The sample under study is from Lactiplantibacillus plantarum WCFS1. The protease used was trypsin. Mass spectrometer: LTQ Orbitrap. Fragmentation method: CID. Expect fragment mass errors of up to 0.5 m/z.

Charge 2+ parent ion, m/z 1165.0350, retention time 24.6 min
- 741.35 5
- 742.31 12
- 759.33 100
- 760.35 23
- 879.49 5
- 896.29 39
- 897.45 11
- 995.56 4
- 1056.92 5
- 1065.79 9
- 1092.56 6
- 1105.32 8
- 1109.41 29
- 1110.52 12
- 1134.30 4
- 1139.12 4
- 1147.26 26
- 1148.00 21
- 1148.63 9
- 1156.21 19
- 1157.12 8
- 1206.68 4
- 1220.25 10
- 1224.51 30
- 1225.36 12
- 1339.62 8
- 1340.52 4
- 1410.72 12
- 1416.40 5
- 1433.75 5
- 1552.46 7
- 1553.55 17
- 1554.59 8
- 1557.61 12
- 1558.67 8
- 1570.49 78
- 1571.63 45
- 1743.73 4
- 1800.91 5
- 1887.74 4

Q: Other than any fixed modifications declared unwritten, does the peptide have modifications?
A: Nope.

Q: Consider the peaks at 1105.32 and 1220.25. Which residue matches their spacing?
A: A residue mass of 115.03, that of aspartate (D), matches the observed gap of 114.93.

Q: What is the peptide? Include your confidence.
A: AQNQSGWFADDNVHPNTTGNR
Confidence in the match: secure

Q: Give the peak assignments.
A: y7 = 759.33, b14 = 1570.49, b14 isotope = 1571.63, y8 = 896.29, y11 = 1224.51, y10 = 1109.41, y7 isotope = 760.35, parent-18^2 = 1156.21, b14-17 = 1553.55, y11 isotope = 1225.36, y13 = 1410.72, y10 isotope = 1110.52, y7-17 = 742.31, y14 = 1557.61, y8 isotope = 897.45, b11 = 1220.25, y19^2 = 1065.79, b14-17 isotope = 1554.59, y14 isotope = 1558.67, b10 = 1105.32, y12 = 1339.62, b14-18 = 1552.46, y10-17 = 1092.56, y8-17 = 879.49, b13-17 = 1416.40, y7-18 = 741.35, y16 = 1800.91, y12 isotope = 1340.52, y17 = 1887.74, y15 = 1743.73, y9 = 995.56

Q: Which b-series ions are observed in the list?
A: b10, b11 and b14.

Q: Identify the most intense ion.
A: At m/z 759.33 the ion is y7, which denotes the last 7 residues (PNTTGNR), charge 1+.

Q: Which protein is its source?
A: Acyltransferase (lp_0856, F9UM68), residues 624 to 644.